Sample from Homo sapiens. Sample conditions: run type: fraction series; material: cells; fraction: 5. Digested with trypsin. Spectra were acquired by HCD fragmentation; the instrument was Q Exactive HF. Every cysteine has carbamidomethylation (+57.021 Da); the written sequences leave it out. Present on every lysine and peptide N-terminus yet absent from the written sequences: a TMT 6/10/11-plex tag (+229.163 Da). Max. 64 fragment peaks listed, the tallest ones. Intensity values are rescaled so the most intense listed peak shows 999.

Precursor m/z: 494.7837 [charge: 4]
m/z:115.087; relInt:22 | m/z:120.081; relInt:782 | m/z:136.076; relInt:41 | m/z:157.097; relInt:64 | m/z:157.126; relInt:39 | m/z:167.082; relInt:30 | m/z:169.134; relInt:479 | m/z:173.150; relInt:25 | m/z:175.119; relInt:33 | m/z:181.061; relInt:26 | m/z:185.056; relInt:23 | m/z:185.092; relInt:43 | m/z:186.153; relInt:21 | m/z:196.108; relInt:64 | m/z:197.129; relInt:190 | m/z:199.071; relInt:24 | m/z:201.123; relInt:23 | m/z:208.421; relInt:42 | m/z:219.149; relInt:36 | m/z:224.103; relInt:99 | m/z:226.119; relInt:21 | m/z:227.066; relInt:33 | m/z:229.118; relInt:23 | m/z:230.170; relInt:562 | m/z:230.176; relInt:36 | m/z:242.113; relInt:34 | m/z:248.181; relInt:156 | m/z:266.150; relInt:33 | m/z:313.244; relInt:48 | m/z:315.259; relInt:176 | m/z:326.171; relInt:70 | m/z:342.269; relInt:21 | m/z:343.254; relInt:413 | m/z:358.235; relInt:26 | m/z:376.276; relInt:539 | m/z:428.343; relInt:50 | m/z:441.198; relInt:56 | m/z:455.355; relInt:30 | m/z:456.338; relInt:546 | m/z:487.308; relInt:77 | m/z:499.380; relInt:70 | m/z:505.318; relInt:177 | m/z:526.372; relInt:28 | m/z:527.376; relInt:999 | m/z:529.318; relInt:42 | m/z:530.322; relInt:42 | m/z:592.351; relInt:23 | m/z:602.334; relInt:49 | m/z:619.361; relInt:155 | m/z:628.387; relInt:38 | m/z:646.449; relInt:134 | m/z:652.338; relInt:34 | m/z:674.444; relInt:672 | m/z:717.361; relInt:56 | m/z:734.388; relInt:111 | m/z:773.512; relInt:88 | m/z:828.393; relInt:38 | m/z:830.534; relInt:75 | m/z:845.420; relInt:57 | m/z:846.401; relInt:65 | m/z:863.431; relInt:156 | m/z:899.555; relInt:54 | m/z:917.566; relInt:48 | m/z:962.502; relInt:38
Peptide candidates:
1. IIAFVGSPVEDNEK (99%)
Calculated monoisotopic mass: 1975.1032 Da
Precursor error: +1.3 ppm
From protein: 26S proteasome non-ATPase regulatory subunit 4 (PSMD4, P55036)
Species: Homo sapiens
Assignments: 376.276 y1, 505.318 y2, 619.361 y3, 734.388 y4, 863.431 y5, 962.502 y6, 343.254 b1, 456.338 b2, 527.376 b3, 674.444 b4, 773.512 b5, 830.534 b6, 917.566 b7, 487.308 y2-H2O, 602.334 y3-NH3, 717.361 y4-NH3, 845.420 y5-H2O, 846.401 y5-NH3, 899.555 b7-H2O, 315.259 a1, 428.343 a2, 499.380 a3, 646.449 a4, 157.097 internal VG, 167.082 internal SP-H2O, 169.134 internal PV-CO, 185.092 internal SP, 197.129 internal PV, 201.123 internal VE-CO, 224.103 internal GSP-H2O, 229.118 internal VE, 242.113 internal GSP, 326.171 internal PVE, 441.198 internal PVED, 120.081 Imm-F, 230.170 cleaved tag